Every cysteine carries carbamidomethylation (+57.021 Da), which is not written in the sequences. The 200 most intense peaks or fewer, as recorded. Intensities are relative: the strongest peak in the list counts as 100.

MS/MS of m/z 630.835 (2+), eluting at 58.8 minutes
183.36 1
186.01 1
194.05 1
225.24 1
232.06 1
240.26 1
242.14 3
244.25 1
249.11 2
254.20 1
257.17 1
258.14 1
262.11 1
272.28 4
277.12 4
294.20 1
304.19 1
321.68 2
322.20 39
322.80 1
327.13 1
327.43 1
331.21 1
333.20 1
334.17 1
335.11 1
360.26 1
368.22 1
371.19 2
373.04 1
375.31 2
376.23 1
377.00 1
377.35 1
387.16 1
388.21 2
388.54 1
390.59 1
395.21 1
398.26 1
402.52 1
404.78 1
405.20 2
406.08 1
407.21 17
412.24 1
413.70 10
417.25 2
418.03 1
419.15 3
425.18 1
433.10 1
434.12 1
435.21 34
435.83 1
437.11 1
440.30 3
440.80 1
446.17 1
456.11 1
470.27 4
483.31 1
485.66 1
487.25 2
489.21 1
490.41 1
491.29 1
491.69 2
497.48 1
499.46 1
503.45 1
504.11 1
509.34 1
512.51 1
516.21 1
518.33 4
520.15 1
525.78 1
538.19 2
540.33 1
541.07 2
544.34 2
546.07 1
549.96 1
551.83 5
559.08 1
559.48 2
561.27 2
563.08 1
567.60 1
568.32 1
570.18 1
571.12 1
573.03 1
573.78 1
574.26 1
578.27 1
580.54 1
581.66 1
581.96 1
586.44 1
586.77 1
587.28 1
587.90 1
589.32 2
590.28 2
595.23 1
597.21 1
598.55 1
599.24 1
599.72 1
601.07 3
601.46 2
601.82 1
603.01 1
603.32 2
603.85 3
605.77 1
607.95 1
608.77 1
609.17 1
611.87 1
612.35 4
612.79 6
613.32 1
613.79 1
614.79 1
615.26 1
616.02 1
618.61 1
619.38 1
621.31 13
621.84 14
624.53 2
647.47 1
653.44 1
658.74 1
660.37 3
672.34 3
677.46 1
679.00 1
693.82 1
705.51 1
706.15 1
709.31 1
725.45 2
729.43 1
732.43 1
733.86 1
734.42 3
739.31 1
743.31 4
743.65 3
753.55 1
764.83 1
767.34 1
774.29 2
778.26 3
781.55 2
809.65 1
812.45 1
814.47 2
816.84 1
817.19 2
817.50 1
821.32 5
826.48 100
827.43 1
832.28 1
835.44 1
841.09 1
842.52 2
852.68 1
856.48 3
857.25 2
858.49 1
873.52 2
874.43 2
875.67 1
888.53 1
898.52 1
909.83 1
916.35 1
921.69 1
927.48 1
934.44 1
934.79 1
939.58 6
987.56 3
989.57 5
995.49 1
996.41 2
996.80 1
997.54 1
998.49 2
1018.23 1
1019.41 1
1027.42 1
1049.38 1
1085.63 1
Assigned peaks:
322.20 → b3
388.21 → y4
407.21 → a4
413.70 → y9^2+
417.25 → b4-18
435.21 → b4
551.83 → y11^2+
601.46 → y7
621.84 → precursor-18^2+
660.37 → b6
826.48 → y9
827.43 → y9 iso1
856.48 → b9-17
939.58 → y10
987.56 → b11
First choice: TGYIPQGGVGGVR, almost certain
PTMs: none | Calculated monoisotopic mass: 1259.6622 Da | Bonds covered: 6 of 12 | Precursor neutral mass: 1259.655 Da | Order taken from the database: T1-G2, P5-Q6, G7-V9, V12-R13

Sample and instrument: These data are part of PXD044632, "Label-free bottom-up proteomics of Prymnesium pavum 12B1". The sample derives from Prymnesium parvum. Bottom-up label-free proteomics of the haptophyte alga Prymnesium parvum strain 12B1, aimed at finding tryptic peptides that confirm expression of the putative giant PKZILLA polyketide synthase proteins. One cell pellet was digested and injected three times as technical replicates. Sample conditions: strain: 12B1; material: lyophilized cell pellet; extract: tryptic peptides (urea/SDS lysate). Cleavage enzyme: trypsin. The spectra come from Orbitrap Fusion, and fragmentation was by CID. Fragment m/z values are accurate only to about 0.5.